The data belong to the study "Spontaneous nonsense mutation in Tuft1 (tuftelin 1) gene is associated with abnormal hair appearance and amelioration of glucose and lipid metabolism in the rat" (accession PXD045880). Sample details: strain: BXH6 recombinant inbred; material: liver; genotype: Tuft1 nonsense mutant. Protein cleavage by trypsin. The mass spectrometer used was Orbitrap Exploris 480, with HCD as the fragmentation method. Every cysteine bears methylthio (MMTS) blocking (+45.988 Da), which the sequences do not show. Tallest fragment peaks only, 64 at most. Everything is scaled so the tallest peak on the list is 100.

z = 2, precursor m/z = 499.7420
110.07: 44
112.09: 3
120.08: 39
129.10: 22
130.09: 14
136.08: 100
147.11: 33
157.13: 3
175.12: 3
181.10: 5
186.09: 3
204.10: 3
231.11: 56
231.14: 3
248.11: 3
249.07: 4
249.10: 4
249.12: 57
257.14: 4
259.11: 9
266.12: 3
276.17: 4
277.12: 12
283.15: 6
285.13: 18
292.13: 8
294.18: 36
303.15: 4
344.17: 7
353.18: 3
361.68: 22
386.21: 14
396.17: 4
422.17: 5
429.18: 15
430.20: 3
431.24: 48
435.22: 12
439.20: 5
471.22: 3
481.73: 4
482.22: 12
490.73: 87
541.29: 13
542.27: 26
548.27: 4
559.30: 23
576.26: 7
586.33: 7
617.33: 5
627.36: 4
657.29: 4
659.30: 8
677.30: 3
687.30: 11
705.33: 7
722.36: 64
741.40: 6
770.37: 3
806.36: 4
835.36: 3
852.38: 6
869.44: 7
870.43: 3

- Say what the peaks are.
  immonium H 110.07
immonium F 120.08
y(1)-H2O 129.10
y(1)-NH3 130.09
immonium Y 136.08
y(1) 147.11
a(2) 249.12
int. HF-CO 257.14
b(2)-H2O 259.11
int. QH 266.12
y(2)-H2O 276.17
b(2) 277.12
int. HF 285.13
int. YQ 292.13
y(2) 294.18
y(5)-NH3++ 353.18
y(5)++ 361.68
b(3)-H2O 422.17
int. YQH 429.18
y(3) 431.24
y(6)++ 435.22
int. FYQ 439.20
prec-H2O++ 490.73
y(4)-H2O 541.29
y(4)-NH3 542.27
y(4) 559.30
int. FYQH 576.26
y(5)-NH3 705.33
y(5) 722.36
y(6) 869.44

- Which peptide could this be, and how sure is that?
    EFYQHFK [0.99]

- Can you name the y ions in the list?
  y1, y2, y3, y4, y5 and y6.

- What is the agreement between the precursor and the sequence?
  Expected m/z 499.7402; deviation +3.7 ppm.